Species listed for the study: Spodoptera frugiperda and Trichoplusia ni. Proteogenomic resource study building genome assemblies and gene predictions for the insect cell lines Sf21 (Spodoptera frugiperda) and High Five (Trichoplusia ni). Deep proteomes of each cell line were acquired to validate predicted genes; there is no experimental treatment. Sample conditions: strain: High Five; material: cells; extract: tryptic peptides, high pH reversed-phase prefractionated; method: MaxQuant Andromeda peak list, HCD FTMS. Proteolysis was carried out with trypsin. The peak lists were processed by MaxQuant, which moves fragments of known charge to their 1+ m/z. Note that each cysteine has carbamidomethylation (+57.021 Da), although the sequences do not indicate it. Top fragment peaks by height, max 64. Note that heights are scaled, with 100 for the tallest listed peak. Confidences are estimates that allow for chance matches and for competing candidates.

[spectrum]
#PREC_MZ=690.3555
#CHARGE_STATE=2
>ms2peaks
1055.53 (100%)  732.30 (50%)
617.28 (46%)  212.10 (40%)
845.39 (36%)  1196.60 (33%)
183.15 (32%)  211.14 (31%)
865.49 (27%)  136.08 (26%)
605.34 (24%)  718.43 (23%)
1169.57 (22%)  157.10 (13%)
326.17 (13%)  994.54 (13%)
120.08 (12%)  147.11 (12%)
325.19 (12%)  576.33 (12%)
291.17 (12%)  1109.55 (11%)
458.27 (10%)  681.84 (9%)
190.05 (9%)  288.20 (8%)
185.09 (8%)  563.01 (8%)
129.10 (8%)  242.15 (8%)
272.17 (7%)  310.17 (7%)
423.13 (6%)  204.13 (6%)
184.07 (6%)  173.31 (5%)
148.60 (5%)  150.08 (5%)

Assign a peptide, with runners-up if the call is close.
LPNPILN(deam)FCYK (confidence 99%)

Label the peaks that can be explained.
147.11 is y1 | 310.17 is y2 | 617.28 is y4 | 732.30 is y5 | 845.39 is y6 | 1055.53 is y8 | 1169.57 is y9 | 211.14 is b2 | 325.19 is b3 | 129.10 is y1-H2O | 183.15 is a2 | 681.84 is precursor-NH3++ | 212.10 is PN internal | 120.08 is immonium F | 136.08 is immonium Y

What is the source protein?
Failed axon connections (LOC118279826, A0A9R0ESB1, Spodoptera frugiperda), residues 197 to 207; the same sequence is also encoded elsewhere (other genes: 2).

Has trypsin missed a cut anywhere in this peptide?
None present.

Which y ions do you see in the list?
y1, y2, y4, y5, y6, y8 and y9.

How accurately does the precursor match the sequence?
The calculated m/z equals 690.3550; accordingly, the error equals +0.7 ppm.